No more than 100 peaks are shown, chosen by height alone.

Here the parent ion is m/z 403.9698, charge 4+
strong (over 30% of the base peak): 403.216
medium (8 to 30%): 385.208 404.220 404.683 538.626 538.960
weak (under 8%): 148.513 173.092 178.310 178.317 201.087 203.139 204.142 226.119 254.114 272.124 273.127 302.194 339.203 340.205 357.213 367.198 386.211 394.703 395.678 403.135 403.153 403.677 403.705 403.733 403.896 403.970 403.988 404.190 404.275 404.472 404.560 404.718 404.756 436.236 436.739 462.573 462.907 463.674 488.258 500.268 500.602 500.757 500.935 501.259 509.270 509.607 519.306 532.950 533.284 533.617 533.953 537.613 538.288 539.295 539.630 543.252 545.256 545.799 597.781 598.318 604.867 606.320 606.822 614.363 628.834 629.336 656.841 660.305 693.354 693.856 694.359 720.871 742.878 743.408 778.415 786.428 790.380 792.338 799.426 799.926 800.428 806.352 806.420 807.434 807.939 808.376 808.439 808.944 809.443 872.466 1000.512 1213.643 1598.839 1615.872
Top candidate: RQTHPPHEKQELL (confidence 0.99)
Modified residues: none; Formula: C70H113N23O21; Monoisotopic mass: 1611.8481 Da; Error: +1.2 ppm; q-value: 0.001; Source protein: FRAS1-related extracellular matrix protein 2 (FREM2, Q5SZK8); Protein positions: 613-625; Neutral mass: 1611.850 Da; Order taken from the database: P5-H7, K9-Q10
Explained peaks:
c_2: 302.194
parent++++: 403.970
c_7++: 436.236
c_7++ isotope: 436.739
c_11+++: 462.573
c_11+++ isotope: 462.907
c_12+++: 500.268
c_12+++ isotope: 500.602
c_8++: 500.757
c_12+++ 2nd isotope: 500.935
c_8++ isotope: 501.259
parent+++: 538.288
c_4-H: 539.295
y_9++: 545.799
z_10++: 606.320
z_10++ isotope: 606.822
z_5: 614.363
c_10++: 628.834
c_10++ isotope: 629.336
z_11++: 656.841
c_11++: 693.354
c_11++ isotope: 693.856
c_11++ 2nd isotope: 694.359
z_12++: 720.871
z_6: 743.408
c_8: 1000.512

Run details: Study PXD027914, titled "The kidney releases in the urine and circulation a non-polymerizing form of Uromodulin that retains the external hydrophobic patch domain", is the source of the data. The sample was obtained from Homo sapiens. Recorded for this sample: method: Orbitrap Fusion Lumos, chymotrypsin digest, EThcD. The proteins were cleaved with chymotrypsin. Fragmentation method: EThcD.